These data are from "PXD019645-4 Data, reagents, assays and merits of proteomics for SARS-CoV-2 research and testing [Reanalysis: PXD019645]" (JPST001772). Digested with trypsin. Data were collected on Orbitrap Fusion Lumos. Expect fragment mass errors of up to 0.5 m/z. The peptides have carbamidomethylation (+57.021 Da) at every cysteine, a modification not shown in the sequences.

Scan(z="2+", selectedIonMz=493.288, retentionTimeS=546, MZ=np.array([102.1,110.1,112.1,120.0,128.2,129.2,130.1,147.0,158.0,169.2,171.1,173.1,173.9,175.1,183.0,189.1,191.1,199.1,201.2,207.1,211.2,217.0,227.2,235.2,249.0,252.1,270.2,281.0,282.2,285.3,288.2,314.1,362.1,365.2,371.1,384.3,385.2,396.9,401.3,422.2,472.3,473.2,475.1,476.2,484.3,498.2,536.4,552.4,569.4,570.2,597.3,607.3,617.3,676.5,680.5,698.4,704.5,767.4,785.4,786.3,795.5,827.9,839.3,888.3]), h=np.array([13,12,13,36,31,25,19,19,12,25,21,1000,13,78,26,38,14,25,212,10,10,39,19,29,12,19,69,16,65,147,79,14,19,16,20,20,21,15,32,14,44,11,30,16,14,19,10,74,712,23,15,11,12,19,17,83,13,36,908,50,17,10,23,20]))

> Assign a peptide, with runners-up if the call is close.
SISEPALLR [almost certain, 99%]

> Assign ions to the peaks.
| m/z | ion |
|---|---|
| 173.1 | a2 |
| 175.1 | y1 |
| 183.0 | b2-18 |
| 201.2 | b2 |
| 285.3 | y5^2 |
| 401.3 | y3 |
| 472.3 | y4 |
| 473.2 | y4 M+1 |
| 552.4 | y5-17 |
| 569.4 | y5 |
| 698.4 | y6 |
| 767.4 | y7-18 |
| 785.4 | y7 |
| 786.3 | y7 M+1 |